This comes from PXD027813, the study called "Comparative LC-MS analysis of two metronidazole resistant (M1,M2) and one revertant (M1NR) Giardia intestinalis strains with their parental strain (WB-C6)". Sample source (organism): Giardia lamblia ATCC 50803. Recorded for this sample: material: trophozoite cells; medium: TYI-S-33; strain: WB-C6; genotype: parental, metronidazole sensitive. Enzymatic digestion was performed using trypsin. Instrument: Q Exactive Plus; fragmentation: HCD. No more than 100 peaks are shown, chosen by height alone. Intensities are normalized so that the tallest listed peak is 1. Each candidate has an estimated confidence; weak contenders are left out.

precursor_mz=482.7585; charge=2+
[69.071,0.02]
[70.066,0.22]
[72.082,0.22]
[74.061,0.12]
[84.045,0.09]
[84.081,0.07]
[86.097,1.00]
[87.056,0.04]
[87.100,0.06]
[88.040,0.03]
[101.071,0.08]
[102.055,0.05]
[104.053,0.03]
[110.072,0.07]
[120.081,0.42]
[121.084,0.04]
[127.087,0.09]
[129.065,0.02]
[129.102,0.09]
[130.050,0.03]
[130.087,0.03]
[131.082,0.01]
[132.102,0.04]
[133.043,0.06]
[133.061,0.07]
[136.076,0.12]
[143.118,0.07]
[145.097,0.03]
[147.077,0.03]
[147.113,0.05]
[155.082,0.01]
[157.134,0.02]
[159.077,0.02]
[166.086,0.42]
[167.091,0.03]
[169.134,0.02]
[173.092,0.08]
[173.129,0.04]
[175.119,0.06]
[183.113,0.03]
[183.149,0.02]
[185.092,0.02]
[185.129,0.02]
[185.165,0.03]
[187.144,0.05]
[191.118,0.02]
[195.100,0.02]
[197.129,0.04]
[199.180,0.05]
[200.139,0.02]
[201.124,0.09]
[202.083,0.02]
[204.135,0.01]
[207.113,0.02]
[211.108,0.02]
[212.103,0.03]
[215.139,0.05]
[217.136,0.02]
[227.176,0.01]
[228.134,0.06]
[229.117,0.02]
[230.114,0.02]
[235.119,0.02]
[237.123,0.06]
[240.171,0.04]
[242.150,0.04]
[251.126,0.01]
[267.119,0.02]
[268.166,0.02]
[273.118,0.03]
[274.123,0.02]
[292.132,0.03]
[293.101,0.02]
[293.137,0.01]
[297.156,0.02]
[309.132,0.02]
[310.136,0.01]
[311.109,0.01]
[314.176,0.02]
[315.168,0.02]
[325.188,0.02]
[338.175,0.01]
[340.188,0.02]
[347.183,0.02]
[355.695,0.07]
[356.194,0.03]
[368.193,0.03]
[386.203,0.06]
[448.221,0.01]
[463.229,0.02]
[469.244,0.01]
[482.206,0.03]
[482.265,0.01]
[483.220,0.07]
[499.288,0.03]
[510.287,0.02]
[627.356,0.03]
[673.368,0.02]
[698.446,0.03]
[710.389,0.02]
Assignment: INSALQTAF (99%)
Chemical formula: C43H69N11O14
Monoisotopic mass: 963.5025 Da
Precursor error: -0.1 ppm
Intensity explained: 53%
Bonds covered: 7 of 8
Protein's organism: Giardia intestinalis
Observed mass: 963.502 Da
Cleavage: one end was not made by the enzyme
Residues whose order the peaks leave open: I1-N2
Peaks accounted for:
74.061	T immonium
84.045	Q-17 immonium
86.097	L/I immonium
87.056	N immonium
87.100	L/I immonium M+1
101.071	Q immonium
120.081	F immonium
121.084	F immonium M+1
131.082	internal SA-28
145.097	internal TA-28
155.082	internal TA-18
157.134	internal AL-28
159.077	internal SA
166.086	y1
167.091	y1 M+1
173.092	internal TA
185.129	internal AL
200.139	a2
202.083	internal NS
211.108	b2-17
212.103	internal QT-18
228.134	b2
230.114	internal QT
237.123	y2
242.150	internal LQ
273.118	internal NSA
297.156	b3-18
315.168	b3
338.175	y3
368.193	b4-18
386.203	b4
448.221	y4-18
499.288	b5
710.389	b7-18